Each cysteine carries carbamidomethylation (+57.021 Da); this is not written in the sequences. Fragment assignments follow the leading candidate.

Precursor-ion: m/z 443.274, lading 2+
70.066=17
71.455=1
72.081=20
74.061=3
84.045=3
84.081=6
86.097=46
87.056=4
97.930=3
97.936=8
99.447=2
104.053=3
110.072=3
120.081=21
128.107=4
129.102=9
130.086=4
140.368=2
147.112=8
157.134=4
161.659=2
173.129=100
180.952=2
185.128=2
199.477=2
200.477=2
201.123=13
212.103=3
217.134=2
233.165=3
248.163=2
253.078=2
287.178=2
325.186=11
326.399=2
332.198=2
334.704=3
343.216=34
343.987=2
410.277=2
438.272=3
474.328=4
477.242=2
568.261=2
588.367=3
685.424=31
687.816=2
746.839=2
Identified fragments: y1 147.112, y2 248.163, y4 474.328, y5 588.367, y6 685.424, y6²⁺ 343.216, b2 201.123, y1-H2O 129.102, y1-NH3 130.086, y6-NH3²⁺ 334.704, a2 173.129, internal PN 212.103, internal IPN 325.186, internal IPNL 438.272, imm(P) 70.066, imm(T) 74.061, imm(K-NH3) 84.081, imm(L/I) 86.097, imm(N) 87.056
Sequence: SIPNLLTK, probability 0.95
Elemental formula: C40H72N10O12 | Explained intensity: 74% | Bonds covered: 5 of 7 | Protein: Beta-hexosaminidase (NEMVEDRAFT_v1g237718, A7RET7)

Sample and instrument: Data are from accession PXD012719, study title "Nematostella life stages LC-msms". Species: Nematostella vectensis. The enzyme used for digestion was trypsin. Note that the data were acquired on Q Exactive with HCD fragmentation.